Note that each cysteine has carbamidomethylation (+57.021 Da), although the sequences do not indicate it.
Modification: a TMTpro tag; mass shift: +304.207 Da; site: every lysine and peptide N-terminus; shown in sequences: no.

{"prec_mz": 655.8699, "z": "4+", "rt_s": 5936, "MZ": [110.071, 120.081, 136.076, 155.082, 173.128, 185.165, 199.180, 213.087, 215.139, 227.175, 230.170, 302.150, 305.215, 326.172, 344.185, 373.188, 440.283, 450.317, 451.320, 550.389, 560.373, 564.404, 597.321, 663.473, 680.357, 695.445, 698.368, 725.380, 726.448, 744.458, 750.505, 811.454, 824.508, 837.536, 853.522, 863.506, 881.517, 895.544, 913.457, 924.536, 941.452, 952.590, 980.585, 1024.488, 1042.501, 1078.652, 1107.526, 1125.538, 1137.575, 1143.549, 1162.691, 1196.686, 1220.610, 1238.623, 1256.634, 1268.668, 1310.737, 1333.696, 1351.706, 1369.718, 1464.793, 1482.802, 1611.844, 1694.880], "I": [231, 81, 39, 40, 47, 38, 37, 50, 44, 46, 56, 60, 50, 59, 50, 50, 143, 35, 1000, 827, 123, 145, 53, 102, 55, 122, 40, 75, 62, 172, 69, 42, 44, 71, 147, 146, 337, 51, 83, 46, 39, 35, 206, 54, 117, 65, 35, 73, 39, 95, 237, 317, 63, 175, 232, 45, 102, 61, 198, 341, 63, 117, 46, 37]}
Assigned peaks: y1 +K (451.320); y2 +V (550.389); y3 +L (663.473); y4 +S (750.505); y5 +S (837.536); b5 (913.457); b6 +E (1042.501); b7 +T (1143.549); b8 +L (1256.634); b9 +L (1369.718); b10 +I (1482.802); b11 +E (1611.844); b6-H2O (1024.488); b7-H2O (1125.538); b8-H2O (1238.623); b9-H2O (1351.706); b10-H2O (1464.793); b12-H2O (1694.880); precursor++ (1310.737); internal LL-CO (199.180); internal TL (215.139); internal LL (227.175); imm. Y (136.076); cleaved tag (305.215)
Possible identities: {"TSEQYETLLIETASSLVK": "secure, 99%"}
PTMs: only the fixed ones
Formula: C104[13C]14H196N22[15N]4O39
Bonds covered: 12 of 17
Protein: A-kinase anchor protein 5 (Akap5, P24587)
Residues: 671-688
Organism: Rattus norvegicus

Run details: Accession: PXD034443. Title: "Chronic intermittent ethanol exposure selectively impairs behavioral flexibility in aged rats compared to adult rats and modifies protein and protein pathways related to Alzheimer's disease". Biological source: Rattus norvegicus. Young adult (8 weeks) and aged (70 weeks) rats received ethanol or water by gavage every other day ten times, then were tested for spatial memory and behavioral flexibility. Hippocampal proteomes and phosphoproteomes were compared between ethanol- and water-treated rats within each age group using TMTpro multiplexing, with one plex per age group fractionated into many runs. The enzyme used for digestion was trypsin. Mass spectrometer: Q Exactive HF.